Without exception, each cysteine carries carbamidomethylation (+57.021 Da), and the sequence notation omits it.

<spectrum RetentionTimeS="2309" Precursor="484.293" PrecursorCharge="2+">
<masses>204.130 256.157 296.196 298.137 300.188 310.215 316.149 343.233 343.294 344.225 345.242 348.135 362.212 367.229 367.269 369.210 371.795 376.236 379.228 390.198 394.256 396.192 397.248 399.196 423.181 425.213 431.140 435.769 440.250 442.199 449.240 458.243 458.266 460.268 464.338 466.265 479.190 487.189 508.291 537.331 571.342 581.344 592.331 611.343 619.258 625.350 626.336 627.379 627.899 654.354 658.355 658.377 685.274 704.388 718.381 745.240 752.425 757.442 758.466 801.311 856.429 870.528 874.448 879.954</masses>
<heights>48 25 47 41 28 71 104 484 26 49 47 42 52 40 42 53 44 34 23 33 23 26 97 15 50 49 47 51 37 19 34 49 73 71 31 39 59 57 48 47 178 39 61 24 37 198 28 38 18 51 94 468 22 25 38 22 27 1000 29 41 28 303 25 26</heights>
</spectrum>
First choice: PLVSIDPVK
Confidence: 99%
Runners-up: none
Mods: none
Molecular formula: C45H78N10O13
Protein's organism: Caulobacter vibrioides
Peak assignments:
- 310.22: b3
- 316.15: internal SID
- 343.23: y3
- 379.23: y7²⁺
- 397.25: b4
- 435.77: y8²⁺
- 440.25: y4-H2O
- 458.27: y4
- 571.34: y5
- 625.35: b6
- 658.38: y6
- 704.39: b7-H2O
- 757.44: y7
- 870.53: y8

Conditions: The sample under study is from Caulobacter vibrioides NA1000. The proteins underwent trypsin digestion. Spectra were acquired on timsTOF Pro.